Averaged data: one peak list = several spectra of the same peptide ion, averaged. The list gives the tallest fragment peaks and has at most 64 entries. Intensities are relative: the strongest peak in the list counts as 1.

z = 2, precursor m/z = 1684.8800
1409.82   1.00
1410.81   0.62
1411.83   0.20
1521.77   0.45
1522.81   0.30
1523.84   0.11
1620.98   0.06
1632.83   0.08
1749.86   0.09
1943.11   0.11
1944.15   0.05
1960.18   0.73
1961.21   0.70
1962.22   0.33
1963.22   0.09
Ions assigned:
ion	m/z
b11	1409.82
y17	1960.18
y17 isotope	1961.21
b11 isotope	1410.81
y13	1521.77
y13 isotope	1522.81
y17-NH3	1943.11
y15	1749.86
y14-H2O	1632.83
y17-NH3 isotope	1944.15
Likeliest peptide: [iTRAQ8plex]-YAAISQDSGLVPIVEPEILLDGEHDIDR
Assignment confidence: 60%
Runners-up: something else, 40%

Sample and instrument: Material from Arabidopsis thaliana was analysed. Fragmentation | CID. Fragment tolerance: 0.5 m/z.